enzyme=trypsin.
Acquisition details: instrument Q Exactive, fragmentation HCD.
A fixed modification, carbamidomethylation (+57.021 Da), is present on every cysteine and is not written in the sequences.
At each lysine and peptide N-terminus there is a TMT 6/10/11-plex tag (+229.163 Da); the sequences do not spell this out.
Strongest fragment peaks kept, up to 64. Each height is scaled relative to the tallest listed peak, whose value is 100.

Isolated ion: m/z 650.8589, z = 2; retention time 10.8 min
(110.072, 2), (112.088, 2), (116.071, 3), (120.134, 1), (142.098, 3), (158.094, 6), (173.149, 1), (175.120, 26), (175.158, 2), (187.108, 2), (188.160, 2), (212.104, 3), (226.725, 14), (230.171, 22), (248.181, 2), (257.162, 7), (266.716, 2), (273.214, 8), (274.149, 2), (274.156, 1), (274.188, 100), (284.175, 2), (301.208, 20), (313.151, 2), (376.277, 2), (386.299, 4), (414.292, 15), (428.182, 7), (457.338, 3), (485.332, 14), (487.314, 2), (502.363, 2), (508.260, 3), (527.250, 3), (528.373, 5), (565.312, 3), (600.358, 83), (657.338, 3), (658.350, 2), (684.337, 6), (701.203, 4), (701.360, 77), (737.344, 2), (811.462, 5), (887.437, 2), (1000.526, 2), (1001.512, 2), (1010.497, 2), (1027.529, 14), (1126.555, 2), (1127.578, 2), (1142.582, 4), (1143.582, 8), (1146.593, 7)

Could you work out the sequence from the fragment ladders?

The precursor m/z of 650.8589 at charge 2+ translates to a neutral mass of 1299.703 Da.

Stepping through the y ions from the C-terminus, beginning from water plus a proton (19.018):
y1 175.120: +156.102 = R
y2 274.188: +99.068 = V
y? 701.360: +427.172 = an unresolved gap
Step from the last y ion to MH+: 599.35 = an unresolved gap

b-ion ladder, read starting at the N-terminus, from a single proton (1.007):
b1 301.208: +300.201 = A with the terminal +229.16
b2 414.292: +113.084 = L/I
b3 485.332: +71.040 = A
b4 600.358: +115.026 = D
b6 811.462: +211.104 = a gap that could be N + P
b8 1027.529: +216.067 = a gap that could be D + T, or E + S
Spacing between the final b ion and MH+ minus water: 255.17 = a gap that could be R + V

Reading, N- to C-terminus: ALAD<211.104><216.067>VR (unresolved stretches are given as masses). Each L may be isoleucine.

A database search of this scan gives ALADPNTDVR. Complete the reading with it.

PN weighs 211.096, for the gap of 211.104.
TD weighs 216.075, for the gap of 216.067.
The whole peptide comes to 1299.699 Da, against 1299.703 measured.

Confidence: 90%
Fragment matches:
ion	m/z
y1+	175.12
y2+	274.19
y6+	701.36
b1+	301.21
b2+	414.29
b3+	485.33
b4+	600.36
b6+	811.46
b8+	1027.53
y1-NH3+	158.09
y2-NH3+	257.16
y6-NH3+	684.34
b8-NH3+	1010.50
a1+	273.21
a2+	386.30
a3+	457.34
internal PN	212.10
internal PNT	313.15
internal DPNT	428.18
internal PNTDV	527.25
imm. R-NH3	112.09
cleaved tag	230.17